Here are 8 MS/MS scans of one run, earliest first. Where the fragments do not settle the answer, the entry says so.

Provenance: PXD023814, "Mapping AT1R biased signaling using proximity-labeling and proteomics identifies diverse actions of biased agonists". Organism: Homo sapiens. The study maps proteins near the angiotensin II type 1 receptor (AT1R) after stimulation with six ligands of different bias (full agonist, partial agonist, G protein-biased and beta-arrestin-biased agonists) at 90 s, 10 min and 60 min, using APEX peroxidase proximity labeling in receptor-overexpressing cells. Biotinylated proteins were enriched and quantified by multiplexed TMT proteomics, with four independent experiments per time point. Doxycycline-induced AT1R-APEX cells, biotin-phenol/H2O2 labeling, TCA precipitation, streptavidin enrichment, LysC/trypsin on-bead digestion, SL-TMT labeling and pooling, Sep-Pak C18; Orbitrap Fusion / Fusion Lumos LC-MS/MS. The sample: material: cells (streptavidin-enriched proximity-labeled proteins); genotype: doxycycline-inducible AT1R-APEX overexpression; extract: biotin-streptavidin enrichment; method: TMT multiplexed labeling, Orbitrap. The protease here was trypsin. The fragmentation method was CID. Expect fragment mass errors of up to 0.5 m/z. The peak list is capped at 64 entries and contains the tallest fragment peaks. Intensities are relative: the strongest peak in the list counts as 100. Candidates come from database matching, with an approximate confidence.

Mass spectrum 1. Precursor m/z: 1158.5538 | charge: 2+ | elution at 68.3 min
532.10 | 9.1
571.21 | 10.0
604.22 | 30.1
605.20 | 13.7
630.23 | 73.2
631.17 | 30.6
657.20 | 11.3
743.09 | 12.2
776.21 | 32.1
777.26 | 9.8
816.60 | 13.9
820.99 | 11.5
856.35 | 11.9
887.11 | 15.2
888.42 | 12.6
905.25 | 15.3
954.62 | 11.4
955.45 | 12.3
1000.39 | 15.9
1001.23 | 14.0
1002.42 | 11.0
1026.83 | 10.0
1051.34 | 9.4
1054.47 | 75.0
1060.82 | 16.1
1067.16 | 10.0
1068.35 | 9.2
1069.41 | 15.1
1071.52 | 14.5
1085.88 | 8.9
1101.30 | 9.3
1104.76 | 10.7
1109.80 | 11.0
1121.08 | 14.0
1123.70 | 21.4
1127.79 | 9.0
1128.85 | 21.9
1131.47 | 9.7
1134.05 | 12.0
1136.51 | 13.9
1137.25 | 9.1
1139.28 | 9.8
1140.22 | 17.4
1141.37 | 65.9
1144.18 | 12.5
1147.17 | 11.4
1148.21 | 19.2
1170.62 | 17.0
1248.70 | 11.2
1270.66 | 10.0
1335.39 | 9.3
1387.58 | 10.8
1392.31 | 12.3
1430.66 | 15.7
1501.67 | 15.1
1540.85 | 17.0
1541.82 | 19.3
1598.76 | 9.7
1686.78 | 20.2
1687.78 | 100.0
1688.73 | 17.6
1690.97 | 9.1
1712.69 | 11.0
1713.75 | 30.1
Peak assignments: 604.22 is y5; 605.20 is y5 isotope; 630.23 is b4; 631.17 is b4 isotope; 776.21 is y7; 777.26 is y7 isotope; 905.25 is y8; 1000.39 is b7; 1051.34 is y9-NH3; 1068.35 is y9; 1686.78 is y14; 1712.69 is b13
Interpretation: (tmt)-SPTDWALFTYEGN(deam)SNDIR
ID confidence: 0.75
Close rivals: (tmt)-SPTDWALFTYEGNSN(deam)DIR (confidence 0.15)
Too few site-determining ions to place the modification firmly.
Source protein: Drebrin-like protein (DBNL, Q9UJU6); Organism: Homo sapiens

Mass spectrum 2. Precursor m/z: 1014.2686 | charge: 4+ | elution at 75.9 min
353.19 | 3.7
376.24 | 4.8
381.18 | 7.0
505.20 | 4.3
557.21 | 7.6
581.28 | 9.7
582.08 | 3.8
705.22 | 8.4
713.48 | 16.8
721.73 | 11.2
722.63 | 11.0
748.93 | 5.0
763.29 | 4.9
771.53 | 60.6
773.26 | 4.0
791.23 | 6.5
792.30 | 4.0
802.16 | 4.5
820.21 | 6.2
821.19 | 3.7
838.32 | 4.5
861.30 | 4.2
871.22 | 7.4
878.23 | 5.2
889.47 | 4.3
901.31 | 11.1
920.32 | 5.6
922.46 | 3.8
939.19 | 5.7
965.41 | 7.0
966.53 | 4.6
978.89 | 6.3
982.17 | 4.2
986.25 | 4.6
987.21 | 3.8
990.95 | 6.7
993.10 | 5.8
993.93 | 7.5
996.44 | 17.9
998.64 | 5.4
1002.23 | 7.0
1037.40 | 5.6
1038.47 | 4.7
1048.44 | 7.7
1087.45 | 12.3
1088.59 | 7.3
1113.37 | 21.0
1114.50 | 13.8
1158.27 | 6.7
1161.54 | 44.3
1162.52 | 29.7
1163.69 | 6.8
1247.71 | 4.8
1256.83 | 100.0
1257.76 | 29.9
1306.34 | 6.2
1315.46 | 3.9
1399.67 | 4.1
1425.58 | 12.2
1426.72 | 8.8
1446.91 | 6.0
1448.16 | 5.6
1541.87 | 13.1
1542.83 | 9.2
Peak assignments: 557.21 is y10^2; 581.28 is y5; 713.48 is y14^2; 748.93 is y15^2; 763.29 is a6; 771.53 is b14^2; 773.26 is b6-H2O; 791.23 is b6; 792.30 is b6 isotope; 878.23 is b7; 1048.44 is b9; 1113.37 is y10; 1114.50 is y10 isotope; 1161.54 is b10; 1162.52 is b10 isotope; 1256.83 is y26^2; 1425.58 is y14; 1426.72 is y14 isotope; 1446.91 is y30^2; 1541.87 is b14; 1542.83 is b14 isotope
Interpretation: (tmt)-ENSGSSSIGIPIAVPTPSPPTIGPAAPGSAPGSQYGTM(ox)TR picked at isotope +1
ID confidence: 0.85
Chemical formula: C172[13C]4H283N46[15N]O60S; Source protein: Isoform 3 of Abl interactor 1 (ABI1, Q8IZP0-3); Organism: Homo sapiens

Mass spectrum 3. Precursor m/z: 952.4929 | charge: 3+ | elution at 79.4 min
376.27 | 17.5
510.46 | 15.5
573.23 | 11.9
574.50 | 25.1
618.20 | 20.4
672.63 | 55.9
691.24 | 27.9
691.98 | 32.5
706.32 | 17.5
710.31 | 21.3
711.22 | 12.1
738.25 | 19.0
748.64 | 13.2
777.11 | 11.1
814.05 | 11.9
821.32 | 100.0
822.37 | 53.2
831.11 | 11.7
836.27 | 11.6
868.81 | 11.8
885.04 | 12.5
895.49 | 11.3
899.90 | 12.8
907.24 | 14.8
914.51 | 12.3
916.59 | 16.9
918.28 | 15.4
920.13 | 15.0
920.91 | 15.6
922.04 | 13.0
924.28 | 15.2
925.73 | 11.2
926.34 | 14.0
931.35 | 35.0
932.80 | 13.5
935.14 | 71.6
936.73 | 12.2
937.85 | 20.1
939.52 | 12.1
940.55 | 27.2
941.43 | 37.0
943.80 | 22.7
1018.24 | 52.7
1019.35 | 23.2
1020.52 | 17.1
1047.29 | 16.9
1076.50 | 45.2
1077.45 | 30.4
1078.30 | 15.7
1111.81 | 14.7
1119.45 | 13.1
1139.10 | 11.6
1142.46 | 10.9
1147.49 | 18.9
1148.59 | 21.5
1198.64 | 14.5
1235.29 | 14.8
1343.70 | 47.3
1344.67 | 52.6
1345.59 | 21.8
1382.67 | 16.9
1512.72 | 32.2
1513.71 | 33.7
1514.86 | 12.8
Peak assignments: 510.46 is y9^2; 573.23 is y5; 574.50 is y11^2; 672.63 is y13^2; 706.32 is b4; 710.31 is y6; 711.22 is y6 isotope; 738.25 is y14^2; 821.32 is b5; 822.37 is b5 isotope; 868.81 is y16^2; 926.34 is y17^2; 1018.24 is y19^2; 1076.50 is y10; 1077.45 is y10 isotope; 1119.45 is b8; 1142.46 is b19^2; 1147.49 is y11; 1198.64 is b20^2; 1343.70 is y13; 1512.72 is b11; 1513.71 is b11 isotope
Interpretation: (tmt)-IYAEDPSNN(deam)FMPVAGPLVHLSTPR
ID confidence: 0.70
Close rivals: (tmt)-IYAEDPSN(deam)NFMPVAGPLVHLSTPR (confidence 0.20)
Too few site-determining ions to place the modification firmly.
Source protein: Methylcrotonoyl-CoA carboxylase subunit alpha, mitochondrial (MCCC1, Q96RQ3); Organism: Homo sapiens

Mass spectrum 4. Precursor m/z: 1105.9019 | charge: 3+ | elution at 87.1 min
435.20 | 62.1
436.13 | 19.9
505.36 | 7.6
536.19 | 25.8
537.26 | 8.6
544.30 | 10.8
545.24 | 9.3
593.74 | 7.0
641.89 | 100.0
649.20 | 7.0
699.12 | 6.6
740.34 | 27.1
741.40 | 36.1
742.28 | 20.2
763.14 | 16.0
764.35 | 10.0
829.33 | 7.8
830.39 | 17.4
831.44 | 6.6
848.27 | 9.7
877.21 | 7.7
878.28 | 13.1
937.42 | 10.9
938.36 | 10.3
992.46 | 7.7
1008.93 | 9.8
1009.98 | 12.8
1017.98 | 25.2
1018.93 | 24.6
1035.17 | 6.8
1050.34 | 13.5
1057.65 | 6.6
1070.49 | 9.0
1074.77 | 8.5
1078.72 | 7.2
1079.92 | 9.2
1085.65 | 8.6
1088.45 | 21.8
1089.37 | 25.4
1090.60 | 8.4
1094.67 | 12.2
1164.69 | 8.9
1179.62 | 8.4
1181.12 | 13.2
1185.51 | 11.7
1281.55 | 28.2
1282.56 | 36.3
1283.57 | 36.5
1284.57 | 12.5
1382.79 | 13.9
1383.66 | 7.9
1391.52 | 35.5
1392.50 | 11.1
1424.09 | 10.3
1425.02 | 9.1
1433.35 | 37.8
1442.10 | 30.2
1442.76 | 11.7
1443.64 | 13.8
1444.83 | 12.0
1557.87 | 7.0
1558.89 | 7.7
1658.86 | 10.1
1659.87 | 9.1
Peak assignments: 435.20 is y3; 436.13 is y3 isotope; 536.19 is y4; 537.26 is y4 isotope; 544.30 is b3; 593.74 is y10^2; 641.89 is y11^2; 649.20 is y5; 740.34 is b5; 829.33 is b13^2; 830.39 is y14^2; 878.28 is y7; 937.42 is y16^2; 1009.98 is y17-H2O^2; 1017.98 is b16^2; 1070.49 is y9-H2O; 1088.45 is y9; 1185.51 is y10; 1282.56 is y11; 1283.57 is y11 isotope; 1383.66 is y12; 1442.76 is b11; 1443.64 is y25^2
Interpretation: (tmt)-NSLPVPVLETYNTC(cam)DTPPPLNN(deam)LTPYR
ID confidence: 0.35
Close rivals: (tmt)-NSLPVPVLETYNTC(cam)DTPPPLN(deam)NLTPYR (confidence 0.30); (tmt)-N(deam)SLPVPVLETYNTC(cam)DTPPPLNNLTPYR (confidence 0.30)
Too few site-determining ions to place the modification firmly.
Source protein: Actin-binding protein WASF2 (WASF2, Q9Y6W5); Organism: Homo sapiens

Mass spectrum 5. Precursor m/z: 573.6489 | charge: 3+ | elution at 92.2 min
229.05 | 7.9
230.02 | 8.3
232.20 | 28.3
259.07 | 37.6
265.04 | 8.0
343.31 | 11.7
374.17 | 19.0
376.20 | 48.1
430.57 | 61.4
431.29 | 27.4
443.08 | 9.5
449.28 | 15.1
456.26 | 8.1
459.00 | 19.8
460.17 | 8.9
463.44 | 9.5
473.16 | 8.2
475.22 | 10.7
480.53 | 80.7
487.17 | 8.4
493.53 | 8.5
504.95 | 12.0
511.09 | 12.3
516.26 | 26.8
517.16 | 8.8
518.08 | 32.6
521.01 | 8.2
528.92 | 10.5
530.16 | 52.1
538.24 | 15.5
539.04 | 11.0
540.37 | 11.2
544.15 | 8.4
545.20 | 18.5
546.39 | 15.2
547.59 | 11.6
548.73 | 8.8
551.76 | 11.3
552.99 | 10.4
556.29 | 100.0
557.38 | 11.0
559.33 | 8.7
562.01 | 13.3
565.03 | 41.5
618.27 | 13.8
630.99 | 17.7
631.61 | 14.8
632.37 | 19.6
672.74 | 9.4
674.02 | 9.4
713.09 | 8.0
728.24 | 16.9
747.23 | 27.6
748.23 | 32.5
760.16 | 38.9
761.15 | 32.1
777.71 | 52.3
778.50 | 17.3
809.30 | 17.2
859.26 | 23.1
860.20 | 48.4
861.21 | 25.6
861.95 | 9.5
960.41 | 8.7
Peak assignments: 229.05 is b2^2; 265.04 is y2; 430.57 is y8^2 or b5^2; 456.26 is b2; 459.00 is y4; 480.53 is b6^2; 556.29 is a3; 630.99 is y6 or b9^2; 632.37 is y11^2; 747.23 is b4; 760.16 is y7; 777.71 is b12^2; 859.26 is y8; 860.20 is b5; 861.21 is b5 isotope
Interpretation: (tmt)-LIQYIVEDGGHVF
ID confidence: 0.99
Chemical formula: C78[13C]4H124N17[15N]O22; Source protein: Acetyl-CoA carboxylase 1 (ACACA, Q13085); Organism: Homo sapiens

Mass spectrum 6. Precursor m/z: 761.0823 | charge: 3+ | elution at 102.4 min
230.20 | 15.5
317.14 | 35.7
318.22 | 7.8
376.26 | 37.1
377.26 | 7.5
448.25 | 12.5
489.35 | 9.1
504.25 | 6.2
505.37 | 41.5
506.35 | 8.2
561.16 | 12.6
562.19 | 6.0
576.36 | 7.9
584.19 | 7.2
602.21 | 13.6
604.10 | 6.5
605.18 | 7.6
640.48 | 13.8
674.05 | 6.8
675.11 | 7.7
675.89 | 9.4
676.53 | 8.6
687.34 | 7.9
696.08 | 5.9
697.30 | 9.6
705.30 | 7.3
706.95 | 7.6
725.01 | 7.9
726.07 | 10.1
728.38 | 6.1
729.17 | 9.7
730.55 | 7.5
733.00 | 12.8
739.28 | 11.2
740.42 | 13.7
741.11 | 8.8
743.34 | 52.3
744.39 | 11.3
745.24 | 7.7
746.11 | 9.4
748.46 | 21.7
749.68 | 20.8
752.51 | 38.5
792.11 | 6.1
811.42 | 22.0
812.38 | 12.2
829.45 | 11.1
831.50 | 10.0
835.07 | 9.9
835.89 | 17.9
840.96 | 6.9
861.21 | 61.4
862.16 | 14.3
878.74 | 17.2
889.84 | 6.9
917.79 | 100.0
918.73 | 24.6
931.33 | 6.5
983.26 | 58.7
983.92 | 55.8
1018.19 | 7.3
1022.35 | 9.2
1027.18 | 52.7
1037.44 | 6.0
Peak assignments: 230.20 is y2; 317.14 is y3; 448.25 is y4; 561.16 is y5; 562.19 is y5 isotope; 640.48 is b9^2; 675.89 is b10^2; 697.30 is b4; 740.42 is b11^2; 811.42 is b5; 812.38 is b5 isotope; 861.21 is b13^2; 917.79 is b14^2; 931.33 is y8; 983.26 is b15^2; 1037.44 is b7
Interpretation: (tmt)-LQLLNPEIEAEQILMSPN
ID confidence: 0.90
Chemical formula: C98[13C]4H170N23[15N]O32S; Source protein: Nuclear pore membrane glycoprotein 210 (NUP210, Q8TEM1); Organism: Homo sapiens

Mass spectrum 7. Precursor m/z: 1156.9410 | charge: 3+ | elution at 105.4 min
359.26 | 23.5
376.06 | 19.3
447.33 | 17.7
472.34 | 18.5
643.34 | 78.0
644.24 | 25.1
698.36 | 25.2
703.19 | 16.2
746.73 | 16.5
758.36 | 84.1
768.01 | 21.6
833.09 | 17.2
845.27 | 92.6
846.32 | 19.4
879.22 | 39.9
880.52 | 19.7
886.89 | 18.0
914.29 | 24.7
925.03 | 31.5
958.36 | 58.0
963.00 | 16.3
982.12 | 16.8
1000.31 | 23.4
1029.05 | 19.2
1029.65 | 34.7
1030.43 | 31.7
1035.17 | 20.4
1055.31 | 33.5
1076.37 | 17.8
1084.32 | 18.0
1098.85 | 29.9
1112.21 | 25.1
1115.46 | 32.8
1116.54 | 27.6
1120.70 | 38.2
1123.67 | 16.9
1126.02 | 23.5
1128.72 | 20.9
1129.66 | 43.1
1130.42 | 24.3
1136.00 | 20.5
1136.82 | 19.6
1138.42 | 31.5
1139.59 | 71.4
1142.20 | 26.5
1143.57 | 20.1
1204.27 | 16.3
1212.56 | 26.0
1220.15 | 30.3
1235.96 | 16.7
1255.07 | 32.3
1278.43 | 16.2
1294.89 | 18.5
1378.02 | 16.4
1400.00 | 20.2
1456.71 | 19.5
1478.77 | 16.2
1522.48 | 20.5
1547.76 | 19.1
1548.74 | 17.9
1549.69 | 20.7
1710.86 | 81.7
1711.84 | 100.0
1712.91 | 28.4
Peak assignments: 359.26 is b1 or y1-NH3; 376.06 is y1; 447.33 is y2; 472.34 is b2; 643.34 is y4; 644.24 is y4 isotope; 698.36 is b4; 758.36 is y5; 845.27 is y6; 846.32 is y6 isotope; 879.22 is y15^2; 880.52 is a6; 958.36 is y7; 1029.65 is y8; 1035.17 is b15^2; 1055.31 is b7; 1098.85 is y18^2; 1126.02 is b17-H2O^2; 1220.15 is b19^2; 1547.76 is b11; 1548.74 is b11 isotope; 1710.86 is b12; 1711.84 is b12 isotope
Interpretation: (tmt)-ELPEPLFTDEFYPNFAEGIALSDPVAK(tmt) picked at isotope +1
ID confidence: 0.99
Chemical formula: C157[13C]8H245N31[15N]2O48; Source protein: Breakpoint cluster region protein (BCR, P11274); Organism: Homo sapiens

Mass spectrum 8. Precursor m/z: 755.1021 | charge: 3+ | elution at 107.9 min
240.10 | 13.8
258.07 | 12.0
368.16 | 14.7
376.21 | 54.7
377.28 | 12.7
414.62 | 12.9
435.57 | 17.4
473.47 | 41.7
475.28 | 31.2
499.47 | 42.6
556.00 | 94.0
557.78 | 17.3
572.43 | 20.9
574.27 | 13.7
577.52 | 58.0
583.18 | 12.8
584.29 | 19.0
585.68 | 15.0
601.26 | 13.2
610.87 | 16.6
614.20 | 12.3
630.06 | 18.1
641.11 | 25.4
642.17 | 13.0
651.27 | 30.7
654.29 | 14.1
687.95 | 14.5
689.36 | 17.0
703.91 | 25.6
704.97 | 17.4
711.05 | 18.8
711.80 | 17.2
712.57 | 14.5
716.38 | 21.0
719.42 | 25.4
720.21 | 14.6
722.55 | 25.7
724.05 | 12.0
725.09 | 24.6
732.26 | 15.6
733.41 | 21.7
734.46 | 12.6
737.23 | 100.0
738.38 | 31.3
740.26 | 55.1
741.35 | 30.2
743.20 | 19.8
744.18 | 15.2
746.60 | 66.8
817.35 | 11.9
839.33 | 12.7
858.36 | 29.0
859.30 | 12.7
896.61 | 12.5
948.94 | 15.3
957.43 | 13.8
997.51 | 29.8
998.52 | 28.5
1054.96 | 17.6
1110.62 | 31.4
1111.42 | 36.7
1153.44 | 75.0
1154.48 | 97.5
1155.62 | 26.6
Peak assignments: 368.16 is y3; 556.00 is b9^2; 577.52 is y10^2; 584.29 is b4; 641.11 is b5; 642.17 is b5 isotope; 740.26 is b6; 741.35 is b6 isotope; 858.36 is y7; 859.30 is y7 isotope; 957.43 is y8; 997.51 is b8; 1054.96 is b18^2; 1110.62 is b9; 1153.44 is y10
Interpretation: (tmt)-ALGLGVEQLPVVFEDVVLH
ID confidence: 0.99
Chemical formula: C103[13C]4H172N23[15N]O29; Source protein: Fatty acid synthase (FASN, P49327); Organism: Homo sapiens